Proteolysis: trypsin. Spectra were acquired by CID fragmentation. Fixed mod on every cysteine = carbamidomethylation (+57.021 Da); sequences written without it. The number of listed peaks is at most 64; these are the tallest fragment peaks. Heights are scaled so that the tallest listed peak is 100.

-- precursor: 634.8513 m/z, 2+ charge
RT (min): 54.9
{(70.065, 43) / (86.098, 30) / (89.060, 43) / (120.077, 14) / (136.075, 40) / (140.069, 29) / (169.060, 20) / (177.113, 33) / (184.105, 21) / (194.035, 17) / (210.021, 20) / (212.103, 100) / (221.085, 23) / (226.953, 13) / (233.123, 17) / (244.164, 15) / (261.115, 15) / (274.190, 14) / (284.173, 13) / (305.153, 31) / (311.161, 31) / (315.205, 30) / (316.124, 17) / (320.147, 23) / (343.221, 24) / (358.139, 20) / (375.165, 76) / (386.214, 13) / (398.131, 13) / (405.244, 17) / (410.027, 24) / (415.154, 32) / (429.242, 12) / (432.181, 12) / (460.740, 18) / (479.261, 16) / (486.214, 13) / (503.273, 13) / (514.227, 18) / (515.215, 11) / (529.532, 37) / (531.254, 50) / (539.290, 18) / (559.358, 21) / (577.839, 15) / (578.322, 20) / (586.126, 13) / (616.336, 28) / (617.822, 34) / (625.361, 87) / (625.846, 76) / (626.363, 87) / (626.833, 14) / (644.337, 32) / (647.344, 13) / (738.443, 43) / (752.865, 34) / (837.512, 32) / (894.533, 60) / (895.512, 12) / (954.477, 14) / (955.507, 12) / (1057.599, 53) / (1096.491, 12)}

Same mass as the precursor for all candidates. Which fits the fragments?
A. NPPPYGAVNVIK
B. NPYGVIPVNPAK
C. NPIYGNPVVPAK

B.

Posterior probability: 0.99
Peak assignments: 70.065 (imm(P)); 86.098 (imm(L/I)); 136.075 (imm(Y)); 184.105 (a_2); 212.103 (b_2); 315.205 (y_3); 358.139 (b_3-17); 375.165 (b_3); 415.154 (b_4-17); 429.242 (y_4); 432.181 (b_4); 479.261 (internal PVNPA); 514.227 (b_5-17); 531.254 (b_5); 577.839 (y_11(2+)); 625.361 (y_6); 625.846 (parent-18(2+)); 644.337 (b_6); 738.443 (y_7); 837.512 (y_8); 894.533 (y_9); 1057.599 (y_10)